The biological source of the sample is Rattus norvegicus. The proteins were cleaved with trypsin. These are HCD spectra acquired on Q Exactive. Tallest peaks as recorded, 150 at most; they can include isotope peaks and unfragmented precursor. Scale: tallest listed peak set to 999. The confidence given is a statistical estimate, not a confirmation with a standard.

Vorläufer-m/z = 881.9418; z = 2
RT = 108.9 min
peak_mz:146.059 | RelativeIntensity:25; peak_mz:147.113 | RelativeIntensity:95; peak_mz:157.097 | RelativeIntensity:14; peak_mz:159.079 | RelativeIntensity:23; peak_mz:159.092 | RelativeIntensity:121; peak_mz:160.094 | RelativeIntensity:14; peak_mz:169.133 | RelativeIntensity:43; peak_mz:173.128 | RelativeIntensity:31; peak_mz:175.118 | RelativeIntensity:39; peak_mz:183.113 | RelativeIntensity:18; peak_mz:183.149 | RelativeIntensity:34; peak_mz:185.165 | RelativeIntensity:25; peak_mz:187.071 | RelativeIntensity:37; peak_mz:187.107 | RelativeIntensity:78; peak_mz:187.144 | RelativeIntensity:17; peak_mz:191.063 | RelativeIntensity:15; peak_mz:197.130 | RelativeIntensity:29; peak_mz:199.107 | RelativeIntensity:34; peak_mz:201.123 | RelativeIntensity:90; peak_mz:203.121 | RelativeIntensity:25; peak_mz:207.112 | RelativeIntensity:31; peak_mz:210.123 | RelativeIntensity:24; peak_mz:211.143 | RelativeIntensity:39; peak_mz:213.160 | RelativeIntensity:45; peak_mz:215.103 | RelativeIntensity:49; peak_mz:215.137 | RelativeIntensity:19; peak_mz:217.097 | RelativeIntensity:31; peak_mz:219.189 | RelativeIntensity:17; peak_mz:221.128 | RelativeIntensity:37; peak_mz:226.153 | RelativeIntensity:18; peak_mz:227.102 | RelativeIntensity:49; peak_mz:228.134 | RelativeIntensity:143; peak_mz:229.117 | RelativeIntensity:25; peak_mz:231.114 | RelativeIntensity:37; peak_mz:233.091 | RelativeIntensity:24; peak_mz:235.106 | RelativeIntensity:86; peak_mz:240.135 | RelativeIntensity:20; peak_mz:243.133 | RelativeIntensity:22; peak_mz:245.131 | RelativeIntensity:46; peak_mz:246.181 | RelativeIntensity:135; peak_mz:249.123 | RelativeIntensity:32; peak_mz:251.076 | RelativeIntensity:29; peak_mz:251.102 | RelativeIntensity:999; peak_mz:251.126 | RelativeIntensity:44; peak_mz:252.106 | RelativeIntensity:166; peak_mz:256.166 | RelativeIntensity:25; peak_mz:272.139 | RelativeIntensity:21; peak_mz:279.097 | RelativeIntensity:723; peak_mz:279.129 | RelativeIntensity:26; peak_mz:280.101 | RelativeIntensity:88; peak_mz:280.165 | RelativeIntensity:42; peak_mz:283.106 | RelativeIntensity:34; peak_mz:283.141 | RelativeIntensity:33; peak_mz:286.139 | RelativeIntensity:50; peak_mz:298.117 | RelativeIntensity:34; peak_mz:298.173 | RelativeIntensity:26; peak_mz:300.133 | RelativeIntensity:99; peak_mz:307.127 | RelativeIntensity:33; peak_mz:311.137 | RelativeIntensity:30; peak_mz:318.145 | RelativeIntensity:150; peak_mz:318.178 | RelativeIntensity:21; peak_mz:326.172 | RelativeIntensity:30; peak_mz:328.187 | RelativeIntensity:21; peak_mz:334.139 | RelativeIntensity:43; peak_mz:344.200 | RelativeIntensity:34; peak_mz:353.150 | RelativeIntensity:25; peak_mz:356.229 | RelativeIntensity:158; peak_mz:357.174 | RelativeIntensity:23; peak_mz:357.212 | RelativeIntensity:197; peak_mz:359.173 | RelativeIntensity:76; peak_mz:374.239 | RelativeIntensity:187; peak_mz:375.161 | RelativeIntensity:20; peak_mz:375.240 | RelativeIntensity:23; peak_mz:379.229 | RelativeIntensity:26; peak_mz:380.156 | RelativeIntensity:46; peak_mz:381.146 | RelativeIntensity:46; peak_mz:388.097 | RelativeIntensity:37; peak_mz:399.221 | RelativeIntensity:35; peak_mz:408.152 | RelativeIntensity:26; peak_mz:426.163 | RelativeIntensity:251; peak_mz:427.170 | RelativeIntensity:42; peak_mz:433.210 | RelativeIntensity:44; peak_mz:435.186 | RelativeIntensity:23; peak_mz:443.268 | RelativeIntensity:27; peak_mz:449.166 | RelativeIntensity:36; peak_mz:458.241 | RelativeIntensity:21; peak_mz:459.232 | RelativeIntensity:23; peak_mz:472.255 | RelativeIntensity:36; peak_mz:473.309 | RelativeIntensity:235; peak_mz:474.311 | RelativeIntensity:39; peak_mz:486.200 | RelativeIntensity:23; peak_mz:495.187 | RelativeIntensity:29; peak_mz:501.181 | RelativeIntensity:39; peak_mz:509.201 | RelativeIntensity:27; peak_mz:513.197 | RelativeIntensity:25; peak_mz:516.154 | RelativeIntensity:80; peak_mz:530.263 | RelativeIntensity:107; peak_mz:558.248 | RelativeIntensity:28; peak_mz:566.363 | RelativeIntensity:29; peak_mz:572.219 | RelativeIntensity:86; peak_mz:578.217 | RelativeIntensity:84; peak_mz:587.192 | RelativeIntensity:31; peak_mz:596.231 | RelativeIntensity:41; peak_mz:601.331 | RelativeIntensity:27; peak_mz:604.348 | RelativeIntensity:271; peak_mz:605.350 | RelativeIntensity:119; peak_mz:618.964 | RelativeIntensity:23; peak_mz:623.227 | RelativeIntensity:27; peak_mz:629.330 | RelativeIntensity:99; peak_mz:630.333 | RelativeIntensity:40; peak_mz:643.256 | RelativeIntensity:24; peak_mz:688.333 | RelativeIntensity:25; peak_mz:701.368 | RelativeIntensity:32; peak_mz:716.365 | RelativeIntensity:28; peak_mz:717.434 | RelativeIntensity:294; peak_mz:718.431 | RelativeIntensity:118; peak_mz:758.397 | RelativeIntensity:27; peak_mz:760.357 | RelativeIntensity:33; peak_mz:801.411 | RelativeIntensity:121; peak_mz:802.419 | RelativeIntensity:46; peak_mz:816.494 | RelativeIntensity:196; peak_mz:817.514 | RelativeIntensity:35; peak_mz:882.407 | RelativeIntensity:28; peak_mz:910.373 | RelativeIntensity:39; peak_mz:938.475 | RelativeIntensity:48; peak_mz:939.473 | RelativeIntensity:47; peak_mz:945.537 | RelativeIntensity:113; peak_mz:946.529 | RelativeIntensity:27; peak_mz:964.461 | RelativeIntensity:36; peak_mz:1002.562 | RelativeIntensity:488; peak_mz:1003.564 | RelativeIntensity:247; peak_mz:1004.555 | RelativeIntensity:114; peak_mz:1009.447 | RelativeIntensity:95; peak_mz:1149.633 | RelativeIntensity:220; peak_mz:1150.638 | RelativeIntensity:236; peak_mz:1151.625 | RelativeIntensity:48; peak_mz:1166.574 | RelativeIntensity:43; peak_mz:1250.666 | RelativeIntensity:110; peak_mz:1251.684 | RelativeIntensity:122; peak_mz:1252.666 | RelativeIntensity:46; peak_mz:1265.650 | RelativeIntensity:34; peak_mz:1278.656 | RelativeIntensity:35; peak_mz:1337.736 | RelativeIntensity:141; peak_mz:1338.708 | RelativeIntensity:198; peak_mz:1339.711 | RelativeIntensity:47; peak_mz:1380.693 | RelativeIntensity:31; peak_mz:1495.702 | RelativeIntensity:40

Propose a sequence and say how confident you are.
DYFSTFGEVLMVQVK
Estimated probability: 99%

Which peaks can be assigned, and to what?
y1 = 147.113 | VL-CO internal = 185.165 | GE internal = 187.071 | EV-CO internal = 201.123 | MV-CO internal = 203.121 | FS-CO internal = 207.112 | VL internal = 213.160 | FS-H2O internal = 217.097 | TF-CO internal = 221.128 | VQ internal = 228.134 | EV internal = 229.117 | MV internal = 231.114 | FS internal = 235.106 | LM internal = 245.131 | y2 = 246.181 | TF internal = 249.123 | a2 = 251.102 | a2+i = 252.106 | b2 = 279.097 | b2+i = 280.101 | YF-CO internal = 283.141 | GEV internal = 286.139 | YF internal = 311.137 | FGE internal = 334.139 | VLM internal = 344.200 | y3-H2O = 356.229 | y3-NH3 = 357.212 | MVQ internal = 359.173 | y3 = 374.239 | y3+i = 375.240 | GEVL internal = 399.221 | b3-H2O = 408.152 | b3 = 426.163 | b3+i = 427.170 | FGEV internal = 433.210 | TFGE internal = 435.186 | VLMV internal = 443.268 | MVQV internal = 458.241 | LMVQ internal = 472.255 | y4 = 473.309 | y4+i = 474.311 | b4-H2O = 495.187 | b4 = 513.197 | b5-H2O = 596.231 | y5 = 604.348 | y5+i = 605.350 | y6 = 717.434 | y6+i = 718.431 | y7 = 816.494 | y8 = 945.537 | y9 = 1002.562 | y9+i = 1003.564 | y10 = 1149.633 | y10+i = 1150.638 | y11 = 1250.666